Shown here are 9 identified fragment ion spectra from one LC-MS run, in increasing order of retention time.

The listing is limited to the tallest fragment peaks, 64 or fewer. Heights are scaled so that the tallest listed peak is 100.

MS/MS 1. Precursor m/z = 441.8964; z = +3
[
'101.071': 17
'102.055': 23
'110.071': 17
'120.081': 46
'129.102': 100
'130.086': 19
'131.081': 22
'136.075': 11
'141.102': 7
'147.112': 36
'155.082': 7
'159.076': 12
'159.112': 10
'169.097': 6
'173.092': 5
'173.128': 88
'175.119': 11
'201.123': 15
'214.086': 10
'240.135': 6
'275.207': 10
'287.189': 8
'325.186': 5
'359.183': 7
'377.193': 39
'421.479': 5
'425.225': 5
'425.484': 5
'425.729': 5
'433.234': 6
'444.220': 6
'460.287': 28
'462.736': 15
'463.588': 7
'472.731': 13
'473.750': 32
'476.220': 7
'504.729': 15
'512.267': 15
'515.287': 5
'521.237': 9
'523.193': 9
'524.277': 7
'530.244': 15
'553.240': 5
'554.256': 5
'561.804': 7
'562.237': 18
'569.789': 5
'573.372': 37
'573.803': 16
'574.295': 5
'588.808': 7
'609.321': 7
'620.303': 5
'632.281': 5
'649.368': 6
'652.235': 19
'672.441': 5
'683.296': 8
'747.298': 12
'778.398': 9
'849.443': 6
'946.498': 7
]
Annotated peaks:
147.112 y1 +K
275.207 y2 +K
460.287 y4 +GQ
573.372 y5 +I
287.189 y5^2
672.441 y6 +V
515.287 y9^2 +NNE
588.808 y10^2 +M[+15.9949]
523.193 b4
652.235 b5 +E
129.102 y1-H2O
130.086 y1-NH3
101.071 Q immonium
102.055 E immonium
120.081 F immonium
Candidate peptides: {"FM[+15.9949]NNEVIGQKK": 0.99}
Elemental formula: C57H94N16O18S
Calculated monoisotopic mass: 1322.6653 Da
Explained intensity: 39%
Precursor neutral mass: 1322.667 Da
Stretches of unproven order: G8-Q9

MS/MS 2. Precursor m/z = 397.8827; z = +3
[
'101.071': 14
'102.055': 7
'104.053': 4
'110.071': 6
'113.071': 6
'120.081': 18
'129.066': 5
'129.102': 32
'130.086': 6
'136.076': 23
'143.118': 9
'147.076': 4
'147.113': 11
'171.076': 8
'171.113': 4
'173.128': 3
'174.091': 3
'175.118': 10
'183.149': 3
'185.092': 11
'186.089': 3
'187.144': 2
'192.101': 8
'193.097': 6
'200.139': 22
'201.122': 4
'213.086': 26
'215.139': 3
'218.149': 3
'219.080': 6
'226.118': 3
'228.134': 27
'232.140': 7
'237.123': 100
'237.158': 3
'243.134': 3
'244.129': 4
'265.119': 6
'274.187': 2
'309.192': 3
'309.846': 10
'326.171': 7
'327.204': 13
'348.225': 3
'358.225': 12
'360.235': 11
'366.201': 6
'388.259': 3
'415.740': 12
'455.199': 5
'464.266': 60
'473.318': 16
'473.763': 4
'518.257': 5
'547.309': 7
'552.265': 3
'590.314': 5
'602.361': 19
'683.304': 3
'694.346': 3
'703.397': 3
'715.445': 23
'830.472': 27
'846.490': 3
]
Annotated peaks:
175.118 y1 +R
232.140 y2 +G
360.235 y3 +K
473.318 y4 +I
602.361 y5 +E
715.445 y6 +L
358.225 y6^2
830.472 y7 +D
415.740 y7^2
464.266 y8^2 +P
309.846 y8^3
265.119 b2 +TY
237.123 a2
185.092 int PD-CO
213.086 int PD
215.139 int LE-CO
243.134 int LE
326.171 int PDL
102.055 E immonium
136.076 Y immonium
Candidate peptides: {"TYPDLEIKGR": 0.99}
Elemental formula: C53H86N14O17
Calculated monoisotopic mass: 1190.6295 Da
Explained intensity: 57%
Precursor neutral mass: 1190.626 Da
Stretches of unproven order: T1-Y2

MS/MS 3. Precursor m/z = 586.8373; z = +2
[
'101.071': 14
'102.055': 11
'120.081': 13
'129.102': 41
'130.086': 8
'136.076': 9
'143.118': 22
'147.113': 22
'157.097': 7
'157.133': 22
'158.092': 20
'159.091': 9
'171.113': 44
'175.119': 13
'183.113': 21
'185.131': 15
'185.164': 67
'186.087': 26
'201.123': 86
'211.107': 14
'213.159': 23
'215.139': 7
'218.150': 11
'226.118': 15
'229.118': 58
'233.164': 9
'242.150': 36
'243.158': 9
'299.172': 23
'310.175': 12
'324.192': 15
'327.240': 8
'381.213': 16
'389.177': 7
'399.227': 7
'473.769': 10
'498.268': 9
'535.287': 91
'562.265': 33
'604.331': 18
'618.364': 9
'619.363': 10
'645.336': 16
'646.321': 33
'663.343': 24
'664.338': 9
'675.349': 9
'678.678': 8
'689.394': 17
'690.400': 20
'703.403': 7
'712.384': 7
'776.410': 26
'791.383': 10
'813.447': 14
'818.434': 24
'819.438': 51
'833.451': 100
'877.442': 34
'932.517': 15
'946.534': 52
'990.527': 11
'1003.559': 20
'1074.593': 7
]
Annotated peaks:
175.119 y1 +R
689.394 y7
818.434 y8 +E
171.113 b2 +VA
242.150 b3 +A
158.092 y1-NH3
143.118 a2
102.055 E immonium
Candidate peptides: {"VAAIEASSVGIR": 0.90}
Elemental formula: C50H89N15O17
Calculated monoisotopic mass: 1171.6561 Da
Explained intensity: 13%
Precursor neutral mass: 1171.660 Da
Stretches of unproven order: V1-A2, A6-I11

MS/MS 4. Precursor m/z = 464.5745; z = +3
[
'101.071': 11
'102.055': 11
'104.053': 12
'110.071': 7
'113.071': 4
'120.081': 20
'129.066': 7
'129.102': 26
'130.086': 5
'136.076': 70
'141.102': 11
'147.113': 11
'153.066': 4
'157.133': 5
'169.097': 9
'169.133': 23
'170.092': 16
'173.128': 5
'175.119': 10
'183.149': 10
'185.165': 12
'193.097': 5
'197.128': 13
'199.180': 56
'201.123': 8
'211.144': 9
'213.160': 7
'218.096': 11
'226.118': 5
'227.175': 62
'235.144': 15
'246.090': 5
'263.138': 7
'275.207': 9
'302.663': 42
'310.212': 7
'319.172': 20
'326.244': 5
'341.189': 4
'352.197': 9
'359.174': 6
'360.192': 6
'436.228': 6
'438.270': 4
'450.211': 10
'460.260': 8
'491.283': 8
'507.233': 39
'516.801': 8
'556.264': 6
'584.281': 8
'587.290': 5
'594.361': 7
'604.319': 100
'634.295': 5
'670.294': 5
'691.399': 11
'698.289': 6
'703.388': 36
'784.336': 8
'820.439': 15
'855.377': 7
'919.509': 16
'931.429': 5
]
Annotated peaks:
175.119 y1 +R
319.172 y3 +GS
450.211 y4 +M
507.233 y5 +G
670.294 y6 +Y
784.336 y8 +GG
855.377 y9 +A
129.066 b2 +GA
226.118 b3 +P
438.270 b5 +IV
101.071 a2
310.212 int PIV
104.053 M immonium
136.076 Y immonium
Candidate peptides: {"GAPIVVAGGYGMGSR": 0.99}
Elemental formula: C60H98N18O18S
Calculated monoisotopic mass: 1390.7027 Da
Explained intensity: 23%
Precursor neutral mass: 1390.702 Da
Stretches of unproven order: G1-A2, I4-V5, G13-S14
Further peaks fit a co-eluting peptide: NMLIVESLTDKK/3 at m/z 464.26, with y1 147.113, b2 246.090, y2 275.207, b3 359.174, y4 491.283, y6 691.399, y7 820.439, y8 919.509

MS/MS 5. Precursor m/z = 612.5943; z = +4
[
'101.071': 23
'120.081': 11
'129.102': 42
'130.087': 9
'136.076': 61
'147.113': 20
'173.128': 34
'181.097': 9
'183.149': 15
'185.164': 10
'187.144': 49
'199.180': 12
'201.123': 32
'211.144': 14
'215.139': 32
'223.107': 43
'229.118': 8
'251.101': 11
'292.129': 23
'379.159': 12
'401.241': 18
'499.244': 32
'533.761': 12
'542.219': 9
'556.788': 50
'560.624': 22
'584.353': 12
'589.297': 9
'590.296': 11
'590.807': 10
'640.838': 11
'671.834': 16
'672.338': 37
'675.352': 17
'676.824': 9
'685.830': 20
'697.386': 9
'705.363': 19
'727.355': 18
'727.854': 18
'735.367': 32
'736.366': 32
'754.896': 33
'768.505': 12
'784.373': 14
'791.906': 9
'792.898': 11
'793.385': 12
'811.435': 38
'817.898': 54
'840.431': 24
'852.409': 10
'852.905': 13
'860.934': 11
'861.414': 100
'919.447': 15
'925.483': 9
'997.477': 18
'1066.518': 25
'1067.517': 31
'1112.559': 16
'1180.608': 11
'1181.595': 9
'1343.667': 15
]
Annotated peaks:
147.113 y1 +K
1112.559 y10
556.788 y10^2
685.830 y12^2 +EE
735.367 y13^2 +V
791.906 y14^2 +L
840.431 y15^2 +P
560.624 y15^3
129.102 y1-H2O
130.087 y1-NH3
676.824 y12-H2O^2
211.144 b2-NH3
101.071 Q immonium
Candidate peptides: {"VKLGVAVTPLVEEPGDTQRPVDK": 0.90}
Elemental formula: C108H183N29O35
Calculated monoisotopic mass: 2446.3431 Da
Explained intensity: 21%
Precursor neutral mass: 2446.348 Da
Stretches of unproven order: V1-T8, P14-D22

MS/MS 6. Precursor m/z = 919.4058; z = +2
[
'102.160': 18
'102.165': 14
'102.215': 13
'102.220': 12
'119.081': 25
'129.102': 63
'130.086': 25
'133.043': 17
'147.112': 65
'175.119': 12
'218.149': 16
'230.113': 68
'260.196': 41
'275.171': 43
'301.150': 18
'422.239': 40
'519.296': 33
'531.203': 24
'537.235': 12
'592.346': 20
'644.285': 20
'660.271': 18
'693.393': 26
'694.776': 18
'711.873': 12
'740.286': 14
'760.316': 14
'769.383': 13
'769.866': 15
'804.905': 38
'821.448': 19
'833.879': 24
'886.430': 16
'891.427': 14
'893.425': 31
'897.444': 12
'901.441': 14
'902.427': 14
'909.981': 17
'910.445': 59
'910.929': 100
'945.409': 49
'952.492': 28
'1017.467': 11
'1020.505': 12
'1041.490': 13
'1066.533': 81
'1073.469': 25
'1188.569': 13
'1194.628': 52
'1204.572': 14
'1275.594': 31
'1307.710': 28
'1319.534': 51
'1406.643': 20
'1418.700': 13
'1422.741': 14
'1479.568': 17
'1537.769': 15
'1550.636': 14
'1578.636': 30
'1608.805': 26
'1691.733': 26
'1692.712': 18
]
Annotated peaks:
147.112 y1 +K
260.196 y2 +L
519.296 y4 +C[+57.0215]V
893.425 y7 +QMD
945.409 b8
1073.469 b9 +Q
537.235 b9^2
1319.534 b11 +MD
660.271 b11^2
1479.568 b12 +C[+57.0215]
740.286 b12^2
1578.636 b13 +V
1691.733 b14 +L
129.102 y1-H2O
130.086 y1-NH3
1550.636 a13
133.043 C(cam) immonium
Candidate peptides: {"NMLRDEADQMDC[+57.0215]VLK": 0.90}
Elemental formula: C73H124N22O27S3
Calculated monoisotopic mass: 1836.8168 Da
Explained intensity: 32%
Precursor neutral mass: 1836.797 Da
Stretches of unproven order: N1-D8, M10-D11

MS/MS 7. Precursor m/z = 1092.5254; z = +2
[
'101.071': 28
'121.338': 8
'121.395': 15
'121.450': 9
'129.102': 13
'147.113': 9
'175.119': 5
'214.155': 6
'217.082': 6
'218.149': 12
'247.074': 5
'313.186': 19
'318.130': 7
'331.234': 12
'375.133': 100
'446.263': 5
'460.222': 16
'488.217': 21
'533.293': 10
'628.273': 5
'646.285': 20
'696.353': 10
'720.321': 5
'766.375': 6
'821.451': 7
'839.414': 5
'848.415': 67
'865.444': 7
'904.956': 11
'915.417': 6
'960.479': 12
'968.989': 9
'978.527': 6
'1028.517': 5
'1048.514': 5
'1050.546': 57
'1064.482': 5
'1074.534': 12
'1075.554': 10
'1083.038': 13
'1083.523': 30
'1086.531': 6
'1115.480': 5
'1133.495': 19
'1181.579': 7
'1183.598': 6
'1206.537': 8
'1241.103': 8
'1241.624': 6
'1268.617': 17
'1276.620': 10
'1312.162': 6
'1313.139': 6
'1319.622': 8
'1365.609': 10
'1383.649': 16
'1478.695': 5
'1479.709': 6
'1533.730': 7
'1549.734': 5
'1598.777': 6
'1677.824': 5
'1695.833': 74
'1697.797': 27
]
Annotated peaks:
147.113 y1 +K
218.149 y2 +A
331.234 y3 +L
446.263 y4 +D
533.293 y5 +S
696.353 y6 +Y
1050.546 y10
1181.579 y11 +M
1268.617 y12 +S
1383.649 y13 +D
1598.777 y15 +SK
1695.833 y16 +P
848.415 y16^2
904.956 y17^2 +I
968.989 y18^2 +Q
247.074 b2 +MD
375.133 b3 +Q
488.217 b4 +I
915.417 b8
1133.495 b10 +SM
129.102 y1-H2O
1677.824 y16-H2O
839.414 y16-H2O^2
960.479 y18-NH3^2
1115.480 b10-H2O
460.222 a4
313.186 int PSK
646.285 int PSKDSM
101.071 Q immonium
Candidate peptides: {"MDQIPSKDSMPGSLYSDLAK via the M+1 peak": 0.90}
Elemental formula: C93H151N23O33S2
Calculated monoisotopic mass: 2182.0286 Da
Explained intensity: 67%
Precursor neutral mass: 2183.036 Da (M+1 peak)
Stretches of unproven order: M1-D2, S6-K7, P11-L14

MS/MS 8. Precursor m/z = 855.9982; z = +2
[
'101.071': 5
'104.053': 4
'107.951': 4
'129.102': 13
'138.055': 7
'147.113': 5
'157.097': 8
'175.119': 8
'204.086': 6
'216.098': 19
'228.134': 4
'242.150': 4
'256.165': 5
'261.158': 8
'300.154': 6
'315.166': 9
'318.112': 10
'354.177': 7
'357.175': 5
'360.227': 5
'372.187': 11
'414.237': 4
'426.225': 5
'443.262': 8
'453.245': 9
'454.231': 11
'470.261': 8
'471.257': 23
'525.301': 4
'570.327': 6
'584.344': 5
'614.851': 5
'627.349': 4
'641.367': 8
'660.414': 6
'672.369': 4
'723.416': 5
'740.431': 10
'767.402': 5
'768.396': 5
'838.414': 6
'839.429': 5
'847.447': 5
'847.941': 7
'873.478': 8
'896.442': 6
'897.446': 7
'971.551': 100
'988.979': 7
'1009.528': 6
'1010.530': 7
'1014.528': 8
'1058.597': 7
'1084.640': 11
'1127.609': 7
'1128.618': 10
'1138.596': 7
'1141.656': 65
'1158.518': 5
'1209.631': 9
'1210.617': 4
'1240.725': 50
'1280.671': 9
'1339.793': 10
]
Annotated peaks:
175.119 y1 +R
971.551 y9
1084.640 y10 +L
1141.656 y11 +G
1240.725 y12 +V
1339.793 y13 +V
157.097 b2 +GV
372.187 b4 +SQ
471.257 b5 +V
570.327 b6 +V
627.349 b7 +G
740.431 b8 +L
354.177 b4-H2O
453.245 b5-H2O
454.231 b5-NH3
129.102 a2
443.262 a5
216.098 int SQ
228.134 int QV
256.165 int VVG
315.166 int VSQ
414.237 int VSQV
101.071 Q immonium
Candidate peptides: {"GVSQVVGLPVDVSSVIR": 0.90}
Elemental formula: C75H131N21O24
Calculated monoisotopic mass: 1709.9676 Da
Explained intensity: 61%
Precursor neutral mass: 1709.982 Da
Stretches of unproven order: G1-V2, S3-Q4, P9-I16

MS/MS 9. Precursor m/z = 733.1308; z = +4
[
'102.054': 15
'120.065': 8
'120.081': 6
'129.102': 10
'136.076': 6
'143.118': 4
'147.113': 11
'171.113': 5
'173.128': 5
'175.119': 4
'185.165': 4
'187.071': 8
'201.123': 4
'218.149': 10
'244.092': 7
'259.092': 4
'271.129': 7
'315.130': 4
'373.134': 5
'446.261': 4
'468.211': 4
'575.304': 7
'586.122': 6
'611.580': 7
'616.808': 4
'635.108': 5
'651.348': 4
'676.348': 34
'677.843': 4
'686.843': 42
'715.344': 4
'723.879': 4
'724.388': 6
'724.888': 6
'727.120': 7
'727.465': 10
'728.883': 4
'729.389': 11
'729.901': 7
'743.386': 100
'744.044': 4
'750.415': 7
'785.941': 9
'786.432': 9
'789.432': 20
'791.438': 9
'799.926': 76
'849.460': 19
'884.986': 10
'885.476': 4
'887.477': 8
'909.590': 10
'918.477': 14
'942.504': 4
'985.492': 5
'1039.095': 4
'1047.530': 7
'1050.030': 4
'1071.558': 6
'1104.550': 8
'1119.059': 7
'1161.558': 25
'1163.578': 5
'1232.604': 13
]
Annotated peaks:
147.113 y1 +K
218.149 y2 +A
446.261 y4 +EV
575.304 y5 +E
676.348 y6 +T
789.432 y7 +I
918.477 y8 +E
1047.530 y9 +E
1104.550 y10 +G
1161.558 y11 +G
1232.604 y12 +A
616.808 y12^2
651.348 b6
750.415 b7 +V
887.477 b8 +H
686.843 b13^2
743.386 b14^2 +L
799.926 b15^2 +L
849.460 b16^2 +V
884.986 b17^2 +A
129.102 y1-H2O
201.123 y2-NH3
677.843 b13-H2O^2
728.883 p-NH3^4
143.118 int VA-CO
171.113 int VA
187.071 int GE
244.092 int GGE
259.092 int EE
315.130 int AGGE
373.134 int GGEE
102.054 E immonium
Candidate peptides: {"VSVHDIVHPTTGELLVAGGEEITEEVAK": 0.99}
Elemental formula: C128H209N33O45
Calculated monoisotopic mass: 2928.5080 Da
Explained intensity: 71%
Precursor neutral mass: 2928.494 Da
Stretches of unproven order: V1-I6, P9-E13, E25-V26

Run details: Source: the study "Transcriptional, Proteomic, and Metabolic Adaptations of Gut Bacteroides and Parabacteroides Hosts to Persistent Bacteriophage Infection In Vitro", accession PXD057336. Enzyme used for proteolysis: trypsin. The instrument in this experiment was Orbitrap Exploris 480; ions were fragmented by HCD.